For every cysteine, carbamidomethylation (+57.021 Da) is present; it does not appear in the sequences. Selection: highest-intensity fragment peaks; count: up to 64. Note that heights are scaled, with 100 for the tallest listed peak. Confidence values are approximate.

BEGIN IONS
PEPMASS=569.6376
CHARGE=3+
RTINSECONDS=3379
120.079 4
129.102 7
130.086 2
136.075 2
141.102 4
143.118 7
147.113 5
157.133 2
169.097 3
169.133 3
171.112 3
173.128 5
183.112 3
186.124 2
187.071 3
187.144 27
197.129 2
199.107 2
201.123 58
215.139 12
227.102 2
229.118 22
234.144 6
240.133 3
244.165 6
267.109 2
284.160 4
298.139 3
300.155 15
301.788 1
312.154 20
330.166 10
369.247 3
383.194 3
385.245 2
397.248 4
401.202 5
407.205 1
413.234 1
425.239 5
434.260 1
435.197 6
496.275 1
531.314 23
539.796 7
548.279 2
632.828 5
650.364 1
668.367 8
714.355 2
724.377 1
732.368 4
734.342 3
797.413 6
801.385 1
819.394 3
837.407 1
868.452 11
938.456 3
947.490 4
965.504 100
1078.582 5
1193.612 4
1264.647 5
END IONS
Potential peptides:
1. DLTIADLPAEHPSISK - very high, 99%
Chemical formula: C75H123N19O26; Calculated monoisotopic mass: 1705.8887 Da; Matched intensity: 83%; Protein: FHA domain-containing protein (SMACR_05908, A0A8S9A120); Position in protein: 264-279; Organism: Sordaria macrospora; Measured neutral mass: 1705.891 Da; Residues whose order the peaks leave open: D1-L2, S13-I14
Peak identities:
  147.113 y1
  234.144 y2
  434.260 y4
  531.314 y5
  668.367 y6
  797.413 y7
  868.452 y8
  965.504 y9
  1078.582 y10
  539.796 y10++
  1193.612 y11
  1264.647 y12
  632.828 y12++
  229.118 b2
  330.166 b3
  129.102 y1-H2O
  130.086 y1-NH3
  650.364 y6-H2O
  947.490 y9-H2O
  312.154 b3-H2O
  425.239 b4-H2O
  496.275 b5-H2O
  201.123 a2
  141.102 internal PA-CO
  169.097 internal PA
  187.071 internal AD
  187.144 internal LT-CO
  197.129 internal LT-H2O
  215.139 internal LT
  267.109 internal EH
  298.139 internal PAE
  300.155 internal IAD
  401.202 internal TIAD
  435.197 internal PAEH

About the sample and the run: Sampled organism(s): Sordaria macrospora. The sample: strain: R19027 (wild type); genotype: wild type; genome: PRJNA391581; material: mycelium; time: 7 days; medium: BMM liquid medium; method: trypsin digestion, pH 8. Protease: trypsin.